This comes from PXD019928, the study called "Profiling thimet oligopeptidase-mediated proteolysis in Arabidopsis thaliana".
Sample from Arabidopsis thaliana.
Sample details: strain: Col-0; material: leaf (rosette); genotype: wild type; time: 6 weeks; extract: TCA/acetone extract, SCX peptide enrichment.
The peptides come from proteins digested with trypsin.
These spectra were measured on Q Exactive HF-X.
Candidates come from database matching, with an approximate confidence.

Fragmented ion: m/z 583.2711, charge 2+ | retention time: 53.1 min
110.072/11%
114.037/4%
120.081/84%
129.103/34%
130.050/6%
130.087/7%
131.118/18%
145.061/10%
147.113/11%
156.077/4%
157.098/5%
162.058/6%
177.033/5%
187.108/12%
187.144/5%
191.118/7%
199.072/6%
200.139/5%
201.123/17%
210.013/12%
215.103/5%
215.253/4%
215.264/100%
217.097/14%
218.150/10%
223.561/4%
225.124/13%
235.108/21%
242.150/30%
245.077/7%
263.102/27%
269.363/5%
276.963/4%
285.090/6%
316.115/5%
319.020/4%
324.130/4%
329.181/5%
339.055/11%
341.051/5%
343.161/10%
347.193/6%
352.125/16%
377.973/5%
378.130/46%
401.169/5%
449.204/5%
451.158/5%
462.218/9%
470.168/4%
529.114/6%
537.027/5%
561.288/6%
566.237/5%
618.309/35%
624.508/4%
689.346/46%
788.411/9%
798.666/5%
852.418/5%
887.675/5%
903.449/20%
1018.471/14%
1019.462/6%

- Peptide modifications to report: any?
  No, none.

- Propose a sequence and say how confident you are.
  {"FDDVAGVDEAK": "almost certain, 99%"}

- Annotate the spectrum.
  120.08 imm F; 129.10 y1-H2O+; 130.09 y1-NH3+; 147.11 y1+; 157.10 internal-GV; 187.11 internal-DV-CO; 200.14 y2-H2O+; 201.12 y2-NH3+; 215.10 internal-DV; 218.15 y2+; 235.11 a2+; 245.08 internal-DE; 263.10 b2+; 316.12 internal-DEA; 329.18 y3-H2O+; 343.16 internal-DVAG; 347.19 y3+; 378.13 b3+; 401.17 internal-DDVA; 462.22 y4+; 561.29 y5+; 618.31 y6+; 689.35 y7+; 788.41 y8+; 903.45 y9+; 1018.47 y10+

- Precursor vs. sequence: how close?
  We calculate m/z 583.2722, so the error is -1.9 ppm.

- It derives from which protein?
  ATP-dependent zinc metalloprotease FTSH 2, chloroplastic (FTSH2, O80860), residues 226 to 236; it is shared, with other genes numbering 5.

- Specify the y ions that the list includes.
  y1, y2, y3, y4, y5, y6, y7, y8, y9 and y10.

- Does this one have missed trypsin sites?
  No site was missed.